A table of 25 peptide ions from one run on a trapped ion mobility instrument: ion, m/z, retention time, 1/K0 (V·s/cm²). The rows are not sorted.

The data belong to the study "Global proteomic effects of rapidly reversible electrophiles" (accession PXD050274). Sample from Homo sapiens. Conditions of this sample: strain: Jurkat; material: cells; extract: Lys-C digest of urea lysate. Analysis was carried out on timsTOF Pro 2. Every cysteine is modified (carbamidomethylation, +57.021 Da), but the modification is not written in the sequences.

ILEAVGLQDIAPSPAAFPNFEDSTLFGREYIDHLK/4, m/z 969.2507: 48.8 min, 1/K0 1.118
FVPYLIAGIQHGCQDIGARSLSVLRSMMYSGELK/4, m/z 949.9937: 49.2 min, 1/K0 1.100
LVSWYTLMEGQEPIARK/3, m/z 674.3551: 40.9 min, 1/K0 0.887
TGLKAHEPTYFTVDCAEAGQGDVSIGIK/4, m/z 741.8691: 33.2 min, 1/K0 0.986
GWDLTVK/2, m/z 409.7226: 31.1 min, 1/K0 0.734
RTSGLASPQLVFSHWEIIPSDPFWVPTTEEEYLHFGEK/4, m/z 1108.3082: 49.5 min, 1/K0 1.179
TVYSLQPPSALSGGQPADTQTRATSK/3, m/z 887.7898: 30.2 min, 1/K0 0.954
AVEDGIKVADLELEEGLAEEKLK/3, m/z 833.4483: 40.0 min, 1/K0 1.056
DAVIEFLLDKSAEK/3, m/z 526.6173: 41.7 min, 1/K0 0.792
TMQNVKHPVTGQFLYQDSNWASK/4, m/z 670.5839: 30.1 min, 1/K0 0.915
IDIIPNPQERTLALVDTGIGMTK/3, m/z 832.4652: 37.5 min, 1/K0 1.022
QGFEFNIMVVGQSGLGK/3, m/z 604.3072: 44.8 min, 1/K0 0.849
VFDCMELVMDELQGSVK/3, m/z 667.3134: 49.9 min, 1/K0 0.894
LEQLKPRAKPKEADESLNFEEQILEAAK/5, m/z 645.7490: 33.6 min, 1/K0 0.925
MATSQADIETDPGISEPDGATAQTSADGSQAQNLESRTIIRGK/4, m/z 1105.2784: 30.2 min, 1/K0 1.144
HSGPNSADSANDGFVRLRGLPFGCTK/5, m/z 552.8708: 32.7 min, 1/K0 0.842
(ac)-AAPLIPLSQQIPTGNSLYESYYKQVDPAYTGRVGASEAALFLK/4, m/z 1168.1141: 49.4 min, 1/K0 1.148
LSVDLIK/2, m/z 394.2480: 31.9 min, 1/K0 0.718
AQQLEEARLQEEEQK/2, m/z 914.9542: 21.4 min, 1/K0 1.059
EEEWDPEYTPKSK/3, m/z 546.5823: 24.9 min, 1/K0 0.806
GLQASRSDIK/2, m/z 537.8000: 16.1 min, 1/K0 0.822
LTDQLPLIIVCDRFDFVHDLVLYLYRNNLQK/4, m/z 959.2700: 56.7 min, 1/K0 1.076
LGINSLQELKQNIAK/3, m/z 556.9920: 34.9 min, 1/K0 0.805
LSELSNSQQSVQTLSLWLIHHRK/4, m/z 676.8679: 37.7 min, 1/K0 0.882
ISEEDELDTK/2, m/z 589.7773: 21.4 min, 1/K0 0.859